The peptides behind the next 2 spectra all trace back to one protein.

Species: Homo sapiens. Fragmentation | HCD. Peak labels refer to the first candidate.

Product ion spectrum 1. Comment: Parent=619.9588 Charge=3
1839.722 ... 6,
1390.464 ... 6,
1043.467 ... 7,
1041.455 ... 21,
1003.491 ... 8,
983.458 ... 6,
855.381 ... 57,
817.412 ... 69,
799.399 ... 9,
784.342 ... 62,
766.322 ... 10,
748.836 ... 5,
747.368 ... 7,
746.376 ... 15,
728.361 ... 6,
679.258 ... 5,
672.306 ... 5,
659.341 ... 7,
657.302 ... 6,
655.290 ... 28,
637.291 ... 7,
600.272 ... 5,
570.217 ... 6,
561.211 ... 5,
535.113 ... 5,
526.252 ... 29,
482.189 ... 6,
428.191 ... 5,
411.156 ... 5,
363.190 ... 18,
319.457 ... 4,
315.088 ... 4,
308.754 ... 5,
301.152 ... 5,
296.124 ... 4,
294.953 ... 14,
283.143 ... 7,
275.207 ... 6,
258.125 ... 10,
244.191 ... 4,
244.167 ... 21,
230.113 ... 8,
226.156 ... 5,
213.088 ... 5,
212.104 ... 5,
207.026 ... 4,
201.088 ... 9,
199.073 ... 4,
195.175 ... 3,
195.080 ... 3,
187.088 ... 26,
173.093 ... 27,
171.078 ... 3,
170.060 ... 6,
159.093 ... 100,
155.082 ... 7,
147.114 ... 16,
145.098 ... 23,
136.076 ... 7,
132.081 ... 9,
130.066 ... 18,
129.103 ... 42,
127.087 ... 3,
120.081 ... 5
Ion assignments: y1 147.11 | y3 363.19 | y4 526.25 | y6 784.34 | y7 855.38 | y7(2+) 428.19 | y8 1041.46 | y10(2+) 600.27 | b6 659.34 | b7 746.38 | b8 817.41 | b9 1003.49 | y1-H2O 129.10 | y3-H2O(2+) 173.09 | y5-H2O 637.29 | b7-H2O 728.36 | b8-H2O 799.40 | int AE 201.09 | int TQ-H2O 212.10 | int TQ 230.11 | int AW 258.13 | int ATQ-H2O 283.14 | int ATQ 301.15 | Y immonium 136.08 | W immonium 159.09
Peptide call: KATQTESAWAEEYSEK [very strong]

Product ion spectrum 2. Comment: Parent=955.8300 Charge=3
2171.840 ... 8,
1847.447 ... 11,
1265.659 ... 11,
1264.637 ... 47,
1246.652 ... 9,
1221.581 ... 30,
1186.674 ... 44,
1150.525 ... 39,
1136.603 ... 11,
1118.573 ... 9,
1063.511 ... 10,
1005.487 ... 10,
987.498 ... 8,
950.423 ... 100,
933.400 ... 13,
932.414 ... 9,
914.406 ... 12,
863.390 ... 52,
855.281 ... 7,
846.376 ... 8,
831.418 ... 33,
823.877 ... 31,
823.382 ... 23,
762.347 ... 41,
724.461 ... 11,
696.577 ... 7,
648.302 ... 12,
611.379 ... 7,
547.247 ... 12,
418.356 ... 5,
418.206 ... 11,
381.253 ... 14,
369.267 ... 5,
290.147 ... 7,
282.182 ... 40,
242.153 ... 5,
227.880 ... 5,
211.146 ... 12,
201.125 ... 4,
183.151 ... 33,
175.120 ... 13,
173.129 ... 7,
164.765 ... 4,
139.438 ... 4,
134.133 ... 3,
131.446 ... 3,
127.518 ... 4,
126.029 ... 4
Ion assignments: y1 175.12 | y2 290.15 | y3 418.21 | y4 547.25 | y5 648.30 | y6 762.35 | y7 863.39 | y8 950.42 | y9 1063.51 | y10 1150.53 | y11 1221.58 | b2 201.13 | b11 1136.60 | b12 1264.64 | y7-NH3 846.38 | y8-H2O 932.41 | y8-NH3 933.40 | b10-H2O 1005.49 | b11-H2O 1118.57 | b12-H2O 1246.65 | a2 173.13 | int PI-CO 183.15 | int PI 211.15 | int LQ 242.15 | int PIA 282.18 | int PIAV 381.25
Peptide call: TVTTGM[Oxidation]TTTLLQPIAVASLSTNTEQDR [very strong]

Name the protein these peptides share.
Protein FAM117B (FAM117B, Q6P1L5).

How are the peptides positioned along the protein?
KATQTESAWAEEYSEK (248-263), TVTTGMTTTLLQPIAVASLSTNTEQDR (537-563).

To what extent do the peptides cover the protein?
covered=43; length=589 residues; coverage=7%